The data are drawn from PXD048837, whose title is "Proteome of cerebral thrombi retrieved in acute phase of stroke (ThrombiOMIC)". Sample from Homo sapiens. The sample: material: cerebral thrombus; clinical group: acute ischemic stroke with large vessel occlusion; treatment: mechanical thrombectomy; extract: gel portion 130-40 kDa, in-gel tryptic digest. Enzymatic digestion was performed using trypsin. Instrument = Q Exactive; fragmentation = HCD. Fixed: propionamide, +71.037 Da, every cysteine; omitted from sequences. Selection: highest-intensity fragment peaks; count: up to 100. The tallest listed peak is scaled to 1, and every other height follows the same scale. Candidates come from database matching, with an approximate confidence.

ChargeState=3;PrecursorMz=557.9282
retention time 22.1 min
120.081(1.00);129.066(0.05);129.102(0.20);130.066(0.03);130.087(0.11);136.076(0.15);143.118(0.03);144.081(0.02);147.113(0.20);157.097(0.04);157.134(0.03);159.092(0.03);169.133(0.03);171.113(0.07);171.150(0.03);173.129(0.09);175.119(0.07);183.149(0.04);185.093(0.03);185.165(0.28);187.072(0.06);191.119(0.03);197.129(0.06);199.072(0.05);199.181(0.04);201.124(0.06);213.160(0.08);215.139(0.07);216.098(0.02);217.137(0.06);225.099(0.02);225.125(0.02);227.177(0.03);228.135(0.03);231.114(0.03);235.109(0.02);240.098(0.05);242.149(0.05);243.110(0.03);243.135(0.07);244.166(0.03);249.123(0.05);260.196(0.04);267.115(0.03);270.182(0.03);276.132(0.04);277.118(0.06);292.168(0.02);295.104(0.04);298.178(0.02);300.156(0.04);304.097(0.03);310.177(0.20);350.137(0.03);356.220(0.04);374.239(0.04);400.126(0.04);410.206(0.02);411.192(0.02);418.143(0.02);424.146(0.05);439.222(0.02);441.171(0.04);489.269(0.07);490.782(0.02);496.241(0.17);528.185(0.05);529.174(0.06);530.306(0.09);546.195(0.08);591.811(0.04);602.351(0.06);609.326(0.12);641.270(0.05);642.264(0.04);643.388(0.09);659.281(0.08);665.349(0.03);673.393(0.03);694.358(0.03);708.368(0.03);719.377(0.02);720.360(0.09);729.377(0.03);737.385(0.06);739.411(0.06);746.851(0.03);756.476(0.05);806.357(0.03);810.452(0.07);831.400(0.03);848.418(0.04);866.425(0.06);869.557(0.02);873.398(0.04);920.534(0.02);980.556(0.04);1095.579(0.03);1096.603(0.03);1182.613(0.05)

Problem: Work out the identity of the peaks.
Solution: 147.113 [y1], 310.177 [y2], 439.222 [y3], 496.241 [y4], 609.326 [y5], 737.385 [y6], 866.425 [y7], 243.110 [b2], 546.195 [b4], 659.281 [b5], 806.357 [b6], 129.102 [y1-H2O], 130.087 [y1-NH3], 292.168 [y2-H2O], 719.377 [y6-H2O], 720.360 [y6-NH3], 848.418 [y7-H2O], 225.099 [b2-H2O], 400.126 [b3-NH3], 528.185 [b4-H2O], 529.174 [b4-NH3], 641.270 [b5-H2O], 642.264 [b5-NH3], 143.118 [LG-CO internal], 171.113 [LG internal], 187.072 [GE internal], 215.139 [EL-CO internal], 225.125 [EL-H2O internal], 242.149 [QL internal], 243.135 [EL internal], 249.123 [FE-CO internal], 277.118 [FE internal], 300.156 [LGE internal], 304.097 [CE internal], 350.137 [GEY internal], 418.143 [NCE internal], 120.081 [imm(F)], 136.076 [imm(Y)]

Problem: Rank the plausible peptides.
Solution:
- QNCELFEQLGEYK: almost certain, 99%

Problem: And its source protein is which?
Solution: Albumin (ALB, P02768), residues 414 to 426.

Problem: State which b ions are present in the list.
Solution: b2, b4, b5 and b6.